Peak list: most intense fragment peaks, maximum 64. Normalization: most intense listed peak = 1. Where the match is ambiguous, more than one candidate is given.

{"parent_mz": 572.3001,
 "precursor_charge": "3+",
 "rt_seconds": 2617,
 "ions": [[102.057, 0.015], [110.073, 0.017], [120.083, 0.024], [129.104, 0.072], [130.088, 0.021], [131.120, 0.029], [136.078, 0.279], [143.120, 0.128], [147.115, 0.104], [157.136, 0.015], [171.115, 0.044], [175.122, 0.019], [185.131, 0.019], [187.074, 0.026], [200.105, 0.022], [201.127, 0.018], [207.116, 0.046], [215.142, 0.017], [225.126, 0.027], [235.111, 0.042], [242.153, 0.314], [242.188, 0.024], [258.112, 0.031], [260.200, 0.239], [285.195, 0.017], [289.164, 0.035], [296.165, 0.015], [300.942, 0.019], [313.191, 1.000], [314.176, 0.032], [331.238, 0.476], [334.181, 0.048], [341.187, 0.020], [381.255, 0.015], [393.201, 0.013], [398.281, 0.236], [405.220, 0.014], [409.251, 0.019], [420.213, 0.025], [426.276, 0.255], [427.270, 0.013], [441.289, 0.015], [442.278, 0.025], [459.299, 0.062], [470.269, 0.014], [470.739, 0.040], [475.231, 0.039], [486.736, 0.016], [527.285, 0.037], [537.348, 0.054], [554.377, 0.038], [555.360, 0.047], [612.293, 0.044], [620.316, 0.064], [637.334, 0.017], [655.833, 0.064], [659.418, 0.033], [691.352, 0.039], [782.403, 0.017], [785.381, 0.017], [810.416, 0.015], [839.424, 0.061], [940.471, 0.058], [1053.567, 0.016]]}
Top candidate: GLYAAGELTGGLHGENR, 0.90
Formula: C73H115N23O25
Error: +20.4 ppm
Source protein: Flavocytochrome c (RAK27_07835, A0AAW9K2B2)
Residues: 466-482
What each peak is:
| m/z | ion |
|---|---|
| 175.122 | y1 |
| 289.164 | y2 |
| 475.231 | y4 |
| 612.293 | y5 |
| 782.403 | y7 |
| 839.424 | y8 |
| 420.213 | y8^2 |
| 940.471 | y9 |
| 470.739 | y9^2 |
| 1053.567 | y10 |
| 527.285 | y10^2 |
| 620.316 | y12^2 |
| 655.833 | y13^2 |
| 691.352 | y14^2 |
| 171.115 | b2 |
| 334.181 | b3 |
| 405.220 | b4 |
| 143.120 | a2 |
| 200.105 | AAG internal |
| 258.112 | AGE internal |
| 102.057 | immonium E |
| 110.073 | immonium H |
| 136.078 | immonium Y |

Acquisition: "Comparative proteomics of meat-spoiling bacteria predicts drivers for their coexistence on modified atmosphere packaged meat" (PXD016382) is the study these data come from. Sample conditions: material: bacterial cells; medium: meat simulation medium; time: exponential growth phase. Digestion: trypsin. The spectra come from Q Exactive HF-X, and fragmentation was by HCD.